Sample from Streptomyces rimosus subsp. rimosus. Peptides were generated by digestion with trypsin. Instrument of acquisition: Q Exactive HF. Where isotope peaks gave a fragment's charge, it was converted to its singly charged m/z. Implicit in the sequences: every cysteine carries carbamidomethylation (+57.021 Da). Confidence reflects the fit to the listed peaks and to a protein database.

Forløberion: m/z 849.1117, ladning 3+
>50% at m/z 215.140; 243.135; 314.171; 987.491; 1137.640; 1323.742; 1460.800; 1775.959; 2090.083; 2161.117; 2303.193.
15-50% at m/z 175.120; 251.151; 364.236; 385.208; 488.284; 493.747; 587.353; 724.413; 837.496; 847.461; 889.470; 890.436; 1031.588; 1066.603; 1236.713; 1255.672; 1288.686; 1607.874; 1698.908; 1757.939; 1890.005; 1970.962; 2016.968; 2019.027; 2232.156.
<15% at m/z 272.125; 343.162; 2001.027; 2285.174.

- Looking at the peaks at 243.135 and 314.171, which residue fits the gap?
  With a residue mass of 71.037, alanine (A) matches the gap of 71.036.

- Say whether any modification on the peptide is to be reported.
  No, none to report.

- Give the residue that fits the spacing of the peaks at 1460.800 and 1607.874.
  A difference of 147.074 is observed; it matches phenylalanine (F), residue mass 147.068.

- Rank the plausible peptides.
  LEAAAAENPAFHSVATQLHVLAER
Estimated confidence: almost certain
Alternative assignments: nothing close

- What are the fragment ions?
  175.120 y1+ | 215.140 a2+ | 243.135 b2+ | 251.151 int(LH) | 272.125 int(EAA) | 314.171 b3+ | 343.162 int(EAAA) | 385.208 b4+ | 488.284 y4+ | 587.353 y5+ | 724.413 y6+ | 837.496 y7+ | 1066.603 y9+ | 1137.640 y10+ | 1236.713 y11+ | 1323.742 y12+ | 1460.800 y13+ | 1607.874 y14+ | 1757.939 y16-H2O+ | 1775.959 y16+ | 1890.005 y17+ | 2001.027 y18-H2O+ | 2090.083 y19+ | 2161.117 y20+ | 2232.156 y21+ | 2285.174 y22-H2O+ | 2303.193 y22+

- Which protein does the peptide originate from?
  S-adenosyl-L-methionine-dependent methyltransferase (SRIMR7_30545, A0ABY3Z8Y0), residues 227 to 250.

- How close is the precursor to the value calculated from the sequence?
  Calculated m/z 849.1101 implies an error of +1.9 ppm.